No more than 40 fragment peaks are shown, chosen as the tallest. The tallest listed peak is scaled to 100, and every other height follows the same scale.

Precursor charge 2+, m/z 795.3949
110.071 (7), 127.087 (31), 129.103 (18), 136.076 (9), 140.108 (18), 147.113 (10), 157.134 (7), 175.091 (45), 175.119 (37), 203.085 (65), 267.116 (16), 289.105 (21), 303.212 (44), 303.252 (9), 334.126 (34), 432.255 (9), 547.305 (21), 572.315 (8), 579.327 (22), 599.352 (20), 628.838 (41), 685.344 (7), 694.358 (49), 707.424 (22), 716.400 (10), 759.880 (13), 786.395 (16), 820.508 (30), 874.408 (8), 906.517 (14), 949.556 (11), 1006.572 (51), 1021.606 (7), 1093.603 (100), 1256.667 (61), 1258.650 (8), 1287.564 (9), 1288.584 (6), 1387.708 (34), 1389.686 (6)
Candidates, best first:
- AMMYSGELKFEKR (confidence 99%)
Formula: C70H112N18O20S2 | Calculated mass: 1588.7742 Da | Precursor mass error: +0.7 ppm | Backbone bonds with an ion: 12 of 12 | Source protein: Inosine-5'-monophosphate dehydrogenase 2 (IMPDH2, P12268) | Protein positions: 481-493 | Measured neutral mass: 1588.775 Da | Order taken from the database: none
Fragment ions: 136.076 [Y immonium], 175.091 [a2], 175.119 [y1], 203.085 [b2], 303.212 [y2], 334.126 [b3], 432.255 [y3], 547.305 [y9^2], 579.327 [y4], 628.838 [y10^2], 694.358 [y11^2], 707.424 [y5], 759.880 [y12^2], 786.395 [parent-H2O^2], 820.508 [y6], 949.556 [y7], 1006.572 [y8], 1093.603 [y9], 1256.667 [y10], 1387.708 [y11]

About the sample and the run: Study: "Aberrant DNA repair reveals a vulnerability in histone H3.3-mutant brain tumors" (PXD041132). Sample origin: Homo sapiens. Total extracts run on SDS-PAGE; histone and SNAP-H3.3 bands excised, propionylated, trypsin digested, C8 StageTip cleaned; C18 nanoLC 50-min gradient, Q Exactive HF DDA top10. Recorded for this sample: strain: U2OS; material: cells (histone gel bands from total extract). The sample was digested using trypsin. The spectra come from Q Exactive HF, and fragmentation was by HCD.